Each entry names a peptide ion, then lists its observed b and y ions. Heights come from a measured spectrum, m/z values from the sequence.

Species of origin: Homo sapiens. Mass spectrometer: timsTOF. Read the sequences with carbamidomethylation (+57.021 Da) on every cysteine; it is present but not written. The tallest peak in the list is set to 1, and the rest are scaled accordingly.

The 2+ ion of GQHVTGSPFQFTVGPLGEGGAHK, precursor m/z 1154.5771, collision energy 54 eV
```text
mz=580.284 int=1.000 b6+
mz=469.252 int=0.978 y5+
mz=523.262 int=0.978 b5+
mz=667.316 int=0.900 b7+
mz=1021.543 int=0.900 y11+
mz=323.146 int=0.878 b3+
mz=412.230 int=0.855 y4+
mz=422.215 int=0.733 b4+
mz=655.316 int=0.722 y7+
mz=922.474 int=0.667 y10+
mz=865.453 int=0.656 y9+
mz=911.437 int=0.478 b9+
mz=764.369 int=0.355 b8+
```

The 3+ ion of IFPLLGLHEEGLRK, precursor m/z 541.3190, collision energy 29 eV
```text
mz=681.399 int=1.000 y12++
mz=576.330 int=0.681 y10++
mz=632.872 int=0.681 y11++
mz=731.405 int=0.476 y6+
mz=602.362 int=0.346 y5+
mz=491.277 int=0.341 y8++
mz=519.788 int=0.330 y9++
mz=1038.569 int=0.313 y9+
mz=868.464 int=0.157 y7+
mz=1151.653 int=0.097 y10+
```

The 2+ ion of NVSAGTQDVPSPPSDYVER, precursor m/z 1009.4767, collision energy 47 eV
```text
mz=872.411 int=1.000 b9+
mz=1146.543 int=0.768 y10+
mz=773.342 int=0.651 b8+
mz=658.315 int=0.612 b7+
mz=566.293 int=0.496 y4+
mz=304.162 int=0.457 y2+
mz=372.188 int=0.457 b4+
mz=865.405 int=0.442 y7+
mz=530.257 int=0.426 b6+
mz=1049.490 int=0.426 y9+
mz=1056.496 int=0.403 b11+
mz=962.458 int=0.341 y8+
mz=429.209 int=0.310 b5+
mz=768.352 int=0.310 y6+
mz=969.464 int=0.271 b10+
mz=1153.548 int=0.225 b12+
mz=1360.638 int=0.070 y12+
```

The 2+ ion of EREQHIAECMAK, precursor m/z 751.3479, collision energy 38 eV
```text
mz=349.190 int=1.000 y3+
mz=993.475 int=0.831 b8+
mz=638.264 int=0.669 y5+
mz=709.301 int=0.643 y6+
mz=793.395 int=0.491 b6+
mz=864.432 int=0.447 b7+
mz=680.311 int=0.428 b5+
mz=822.385 int=0.402 y7+
mz=959.444 int=0.080 y8+
mz=1153.505 int=0.080 b9+
```

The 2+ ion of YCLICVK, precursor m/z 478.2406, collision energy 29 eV
```text
mz=406.212 int=1.000 y3+
mz=324.101 int=0.757 b2+
mz=632.380 int=0.507 y5+
mz=792.411 int=0.428 y6+
mz=519.296 int=0.307 y4+
```

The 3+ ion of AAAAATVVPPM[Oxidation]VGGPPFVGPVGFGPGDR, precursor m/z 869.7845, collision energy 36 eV
```text
mz=699.862 int=1.000 y14++
mz=285.156 int=0.841 b4+
mz=451.230 int=0.822 y9++
mz=529.275 int=0.766 y11++
mz=705.331 int=0.757 y7+
mz=479.741 int=0.682 y10++
mz=655.377 int=0.682 b8+
mz=901.453 int=0.654 y9+
mz=1301.664 int=0.598 y13+
mz=501.242 int=0.580 y5+
mz=958.474 int=0.505 y10+
mz=648.310 int=0.421 y6+
```

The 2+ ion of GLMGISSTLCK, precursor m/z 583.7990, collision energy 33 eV
```text
mz=865.445 int=1.000 y8+
mz=559.291 int=0.910 b6+
mz=608.307 int=0.729 y5+
mz=302.153 int=0.712 b3+
mz=359.175 int=0.648 b4+
mz=307.143 int=0.640 y2+
mz=996.485 int=0.478 y9+
mz=420.228 int=0.414 y3+
mz=695.339 int=0.360 y6+
mz=808.423 int=0.198 y7+
```

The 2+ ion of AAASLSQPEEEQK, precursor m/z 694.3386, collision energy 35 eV
```text
mz=214.119 int=1.000 b3+
mz=759.352 int=0.879 y6+
mz=414.235 int=0.727 b5+
mz=974.443 int=0.505 y8+
mz=887.411 int=0.455 y7+
mz=533.257 int=0.374 y4+
mz=662.299 int=0.288 y5+
mz=1174.559 int=0.283 y10+
mz=501.267 int=0.268 b6+
mz=404.214 int=0.252 y3+
mz=629.325 int=0.242 b7+
mz=301.151 int=0.222 b4+
mz=1245.596 int=0.212 y11+
mz=1087.527 int=0.066 y9+
```

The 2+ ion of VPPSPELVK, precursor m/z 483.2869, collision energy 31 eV
```text
mz=246.181 int=1.000 y2+
mz=607.309 int=0.678 b6+
mz=585.361 int=0.609 y5+
mz=720.393 int=0.600 b7+
mz=672.393 int=0.530 y6+
mz=769.445 int=0.522 y7+
```